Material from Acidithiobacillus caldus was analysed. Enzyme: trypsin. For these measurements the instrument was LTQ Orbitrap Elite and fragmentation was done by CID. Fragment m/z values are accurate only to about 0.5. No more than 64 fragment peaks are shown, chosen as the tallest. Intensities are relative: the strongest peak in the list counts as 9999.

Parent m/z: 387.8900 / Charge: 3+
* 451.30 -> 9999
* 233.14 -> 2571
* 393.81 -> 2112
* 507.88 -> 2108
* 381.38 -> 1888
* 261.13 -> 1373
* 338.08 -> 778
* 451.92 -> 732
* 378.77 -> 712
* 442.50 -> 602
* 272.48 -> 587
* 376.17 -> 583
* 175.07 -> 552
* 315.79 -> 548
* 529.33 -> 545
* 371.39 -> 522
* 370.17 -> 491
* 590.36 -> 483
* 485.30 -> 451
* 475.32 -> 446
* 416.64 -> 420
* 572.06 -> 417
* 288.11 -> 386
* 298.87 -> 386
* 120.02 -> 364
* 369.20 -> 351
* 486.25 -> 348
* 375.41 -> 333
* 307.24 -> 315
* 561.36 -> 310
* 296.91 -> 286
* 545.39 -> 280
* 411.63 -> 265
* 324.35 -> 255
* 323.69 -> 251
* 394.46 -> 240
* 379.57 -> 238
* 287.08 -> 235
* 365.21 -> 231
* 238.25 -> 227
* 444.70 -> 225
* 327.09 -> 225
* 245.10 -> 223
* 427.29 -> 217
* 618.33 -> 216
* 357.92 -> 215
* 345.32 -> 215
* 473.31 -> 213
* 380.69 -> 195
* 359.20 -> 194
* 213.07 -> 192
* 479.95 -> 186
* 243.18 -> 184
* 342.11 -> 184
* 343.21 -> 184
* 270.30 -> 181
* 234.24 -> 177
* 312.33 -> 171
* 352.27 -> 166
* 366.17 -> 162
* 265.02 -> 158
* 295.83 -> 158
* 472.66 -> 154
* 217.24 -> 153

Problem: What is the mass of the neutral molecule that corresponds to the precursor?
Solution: Subtract 1.00728 from the m/z and multiply the result by 3: 1160.648 Da.

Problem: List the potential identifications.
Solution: FLDPVDSLKK
Confidence in the match: 0.99

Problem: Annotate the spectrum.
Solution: 475.32 (y4); 590.36 (y5 +D); 393.81 (y7^2 +PV); 451.30 (y8^2 +D); 507.88 (y9^2 +L); 261.13 (b2 +FL); 376.17 (b3 +D); 473.31 (b4 +P); 233.14 (a2)

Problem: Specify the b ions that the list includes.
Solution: b2, b3 and b4.

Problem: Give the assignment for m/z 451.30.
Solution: m/z 451.30 is y8^2: the last 8 residues (DPVDSLKK), charge 2+.